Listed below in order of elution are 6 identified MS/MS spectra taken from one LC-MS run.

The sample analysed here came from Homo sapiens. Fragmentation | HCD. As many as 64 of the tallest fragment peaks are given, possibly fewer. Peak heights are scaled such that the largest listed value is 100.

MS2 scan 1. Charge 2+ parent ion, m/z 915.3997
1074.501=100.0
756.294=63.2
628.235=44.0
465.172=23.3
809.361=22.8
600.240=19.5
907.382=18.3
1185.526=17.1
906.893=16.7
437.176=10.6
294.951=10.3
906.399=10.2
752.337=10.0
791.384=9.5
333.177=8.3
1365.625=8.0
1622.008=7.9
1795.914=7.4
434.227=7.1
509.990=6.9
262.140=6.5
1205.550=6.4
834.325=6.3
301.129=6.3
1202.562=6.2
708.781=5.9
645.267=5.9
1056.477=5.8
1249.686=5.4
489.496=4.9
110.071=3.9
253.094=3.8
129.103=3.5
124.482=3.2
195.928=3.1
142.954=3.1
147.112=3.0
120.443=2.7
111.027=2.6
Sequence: PDDHYQPGEGTQATADK, 0.99
Modified residues: none; Chemical formula: C76H112N22O31; Error: -0.8 ppm; Cleavages seen: 9 of 16
Fragment matches: imm(H) at 110.071, y1-H2O at 129.103, y1 at 147.112, internal-DH at 253.094, y2 at 262.140, internal-HY at 301.129, y3 at 333.177, y4 at 434.227, a4 at 437.176, b4 at 465.172, a5 at 600.240, b5 at 628.235, b6 at 756.294, y8 at 791.384, y15^2 at 809.361, precursor-H2O^2 at 906.399, precursor-NH3^2 at 906.893, y11 at 1074.501, y12-NH3 at 1185.526, y12 at 1202.562, y13 at 1365.625

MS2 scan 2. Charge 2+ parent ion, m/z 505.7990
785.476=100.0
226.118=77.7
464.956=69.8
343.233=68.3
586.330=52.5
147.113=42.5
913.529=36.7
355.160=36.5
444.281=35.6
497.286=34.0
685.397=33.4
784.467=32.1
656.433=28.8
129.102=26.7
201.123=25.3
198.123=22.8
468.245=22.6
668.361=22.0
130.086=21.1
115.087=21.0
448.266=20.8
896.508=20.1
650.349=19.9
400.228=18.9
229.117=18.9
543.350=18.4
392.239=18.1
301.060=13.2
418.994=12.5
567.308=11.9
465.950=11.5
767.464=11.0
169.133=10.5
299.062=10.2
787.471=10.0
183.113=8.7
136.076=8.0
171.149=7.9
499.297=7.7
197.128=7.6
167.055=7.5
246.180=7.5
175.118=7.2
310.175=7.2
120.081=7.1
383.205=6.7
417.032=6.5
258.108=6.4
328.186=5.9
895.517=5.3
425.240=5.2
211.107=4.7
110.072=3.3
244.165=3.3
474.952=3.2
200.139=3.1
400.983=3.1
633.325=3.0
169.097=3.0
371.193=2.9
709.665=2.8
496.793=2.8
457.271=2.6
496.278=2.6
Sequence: PQELVTPVK, 0.99
Modified residues: none; Chemical formula: C46H79N11O14; Error: +2.6 ppm; Cleavages seen: 8 of 8
Fragment matches: y1-H2O at 129.102, y1-NH3 at 130.086, y1 at 147.113, internal-PV-CO at 169.133, internal-VT-H2O at 183.113, internal-PV at 197.128, a2 at 198.123, internal-VT at 201.123, b2 at 226.118, y2 at 246.180, internal-QE at 258.108, y3 at 343.233, b3 at 355.160, internal-QEL at 371.193, y4 at 444.281, y8-H2O^2 at 448.266, y8^2 at 457.271, b4 at 468.245, precursor-H2O^2 at 496.793, precursor-NH3^2 at 497.286, y5 at 543.350, b5 at 567.308, b6-H2O at 650.349, y6 at 656.433, b6 at 668.361, y7-H2O at 767.464, y7 at 785.476, y8-H2O at 895.517, y8-NH3 at 896.508, y8 at 913.529

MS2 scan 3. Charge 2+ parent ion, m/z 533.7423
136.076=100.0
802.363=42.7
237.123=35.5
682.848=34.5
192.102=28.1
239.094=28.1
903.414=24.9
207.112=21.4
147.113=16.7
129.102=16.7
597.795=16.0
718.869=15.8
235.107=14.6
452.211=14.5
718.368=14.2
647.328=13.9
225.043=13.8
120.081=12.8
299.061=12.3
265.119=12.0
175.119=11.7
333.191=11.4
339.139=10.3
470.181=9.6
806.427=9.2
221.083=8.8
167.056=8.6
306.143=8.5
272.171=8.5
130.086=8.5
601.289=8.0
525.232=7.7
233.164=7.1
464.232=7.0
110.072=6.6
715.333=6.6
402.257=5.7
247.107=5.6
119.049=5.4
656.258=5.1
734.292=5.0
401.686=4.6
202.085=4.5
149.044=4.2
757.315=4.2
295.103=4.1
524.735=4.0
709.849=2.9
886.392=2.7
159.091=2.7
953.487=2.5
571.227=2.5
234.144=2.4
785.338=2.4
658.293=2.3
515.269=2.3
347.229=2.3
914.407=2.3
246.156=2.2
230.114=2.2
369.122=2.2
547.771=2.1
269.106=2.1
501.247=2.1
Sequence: YTSNHMWK, 0.99
Modified residues: none; Chemical formula: C48H67N13O13S; Error: -0.1 ppm; Cleavages seen: 7 of 7
Fragment matches: imm(H) at 110.072, y1-H2O at 129.102, y1-NH3 at 130.086, imm(Y) at 136.076, y1 at 147.113, imm(W) at 159.091, a2 at 237.123, b2-H2O at 247.107, b2 at 265.119, internal-HM at 269.106, y2 at 333.191, internal-SNH at 339.139, y6^2 at 401.686, y7^2 at 452.211, y3 at 464.232, internal-SNHM at 470.181, precursor-H2O^2 at 524.735, precursor-NH3^2 at 525.232, y4 at 601.289, y5 at 715.333, b6 at 734.292, y6-NH3 at 785.338, y6 at 802.363, y7-NH3 at 886.392, y7 at 903.414

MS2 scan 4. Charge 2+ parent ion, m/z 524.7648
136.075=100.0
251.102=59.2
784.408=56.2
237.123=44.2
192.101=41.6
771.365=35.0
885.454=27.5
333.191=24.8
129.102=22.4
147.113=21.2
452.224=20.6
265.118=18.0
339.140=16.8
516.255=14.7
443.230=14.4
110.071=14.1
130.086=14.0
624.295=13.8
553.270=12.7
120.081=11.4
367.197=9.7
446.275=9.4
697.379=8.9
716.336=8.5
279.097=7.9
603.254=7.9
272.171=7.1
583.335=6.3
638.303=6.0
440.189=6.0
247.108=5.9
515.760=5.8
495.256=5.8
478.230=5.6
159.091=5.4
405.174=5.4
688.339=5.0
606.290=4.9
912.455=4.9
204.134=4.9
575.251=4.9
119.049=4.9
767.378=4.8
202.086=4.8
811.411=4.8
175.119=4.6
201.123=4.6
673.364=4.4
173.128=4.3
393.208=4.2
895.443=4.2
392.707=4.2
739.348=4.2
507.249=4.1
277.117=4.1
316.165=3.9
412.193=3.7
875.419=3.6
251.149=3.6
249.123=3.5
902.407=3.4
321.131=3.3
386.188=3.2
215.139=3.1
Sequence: YTSNHIWK, 0.99
Modified residues: none; Chemical formula: C49H69N13O13; Error: +1.2 ppm; Cleavages seen: 7 of 7
Fragment matches: imm(H) at 110.071, y1-H2O at 129.102, y1-NH3 at 130.086, imm(Y) at 136.075, y1 at 147.113, imm(W) at 159.091, a2 at 237.123, b2-H2O at 247.108, internal-HI at 251.149, b2 at 265.118, y2-NH3 at 316.165, internal-SNH-H2O at 321.131, y2 at 333.191, internal-SNH at 339.140, y6^2 at 392.707, y6^2+i at 393.208, internal-TSNH at 440.189, y7^2 at 443.230, y3 at 446.275, internal-SNHI at 452.224, precursor-H2O^2 at 515.760, precursor-NH3^2 at 516.255, y4 at 583.335, b5 at 603.254, a6 at 688.339, y5 at 697.379, b6 at 716.336, y6-NH3 at 767.378, y6 at 784.408, y7 at 885.454, b7 at 902.407

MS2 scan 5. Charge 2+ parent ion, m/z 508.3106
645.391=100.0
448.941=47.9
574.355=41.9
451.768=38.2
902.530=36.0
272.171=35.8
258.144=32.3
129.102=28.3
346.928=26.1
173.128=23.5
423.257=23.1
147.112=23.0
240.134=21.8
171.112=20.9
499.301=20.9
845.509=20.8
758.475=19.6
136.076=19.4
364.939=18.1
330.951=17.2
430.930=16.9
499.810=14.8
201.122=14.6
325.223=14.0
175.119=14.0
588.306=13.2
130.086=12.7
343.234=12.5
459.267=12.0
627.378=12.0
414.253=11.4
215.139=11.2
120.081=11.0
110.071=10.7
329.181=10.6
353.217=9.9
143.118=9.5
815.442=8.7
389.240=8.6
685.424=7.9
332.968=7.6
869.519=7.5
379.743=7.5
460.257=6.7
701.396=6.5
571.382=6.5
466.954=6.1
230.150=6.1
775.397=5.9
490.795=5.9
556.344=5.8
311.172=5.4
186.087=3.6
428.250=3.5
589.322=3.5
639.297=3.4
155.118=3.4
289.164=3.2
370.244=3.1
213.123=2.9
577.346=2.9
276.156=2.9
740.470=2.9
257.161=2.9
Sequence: LGSIAGKLEK, 0.99
Modified residues: none; Chemical formula: C45H82N12O14; Error: -0.7 ppm; Cleavages seen: 8 of 9
Fragment matches: y1-H2O at 129.102, y1-NH3 at 130.086, a2 at 143.118, y1 at 147.112, b2 at 171.112, internal-SI-CO at 173.128, internal-SI at 201.122, a3 at 230.150, b3-H2O at 240.134, internal-AGK at 257.161, b3 at 258.144, y2 at 276.156, internal-GSIA at 329.181, b4-H2O at 353.217, internal-IAGK at 370.244, y7^2 at 379.743, y3 at 389.240, y8-H2O^2 at 414.253, y8^2 at 423.257, internal-GKLE at 428.250, y9^2 at 451.768, precursor-H2O^2 at 499.301, y5-H2O at 556.344, y5 at 574.355, b7 at 627.378, y6 at 645.391, b8 at 740.470, y7 at 758.475, y8 at 845.509, y9 at 902.530

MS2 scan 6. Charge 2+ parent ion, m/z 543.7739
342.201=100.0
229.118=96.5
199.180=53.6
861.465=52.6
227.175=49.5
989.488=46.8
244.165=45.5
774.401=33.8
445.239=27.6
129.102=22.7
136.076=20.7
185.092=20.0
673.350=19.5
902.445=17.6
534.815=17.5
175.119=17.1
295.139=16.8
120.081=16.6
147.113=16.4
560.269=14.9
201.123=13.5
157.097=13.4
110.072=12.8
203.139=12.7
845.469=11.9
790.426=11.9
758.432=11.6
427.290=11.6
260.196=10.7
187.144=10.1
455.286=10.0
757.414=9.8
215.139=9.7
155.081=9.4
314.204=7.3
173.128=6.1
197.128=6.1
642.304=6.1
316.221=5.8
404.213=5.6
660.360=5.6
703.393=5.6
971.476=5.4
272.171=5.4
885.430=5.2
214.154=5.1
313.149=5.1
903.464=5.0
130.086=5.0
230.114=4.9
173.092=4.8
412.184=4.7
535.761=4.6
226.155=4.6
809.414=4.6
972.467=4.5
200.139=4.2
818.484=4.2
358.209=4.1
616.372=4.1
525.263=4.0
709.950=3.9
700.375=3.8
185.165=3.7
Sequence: PSQTLDSNPK, 0.99
Modified residues: none; Chemical formula: C45H75N13O18; Error: -1.9 ppm; Cleavages seen: 9 of 9
Fragment matches: y1-H2O at 129.102, y1-NH3 at 130.086, y1 at 147.113, a2 at 157.097, b2 at 185.092, y2-H2O at 226.155, y2 at 244.165, b3-H2O at 295.139, b3 at 313.149, y3 at 358.209, y4 at 445.239, y5 at 560.269, b6 at 642.304, y6 at 673.350, y7 at 774.401, y8-NH3 at 885.430, y9-H2O at 971.476, y9-NH3 at 972.467, y9 at 989.488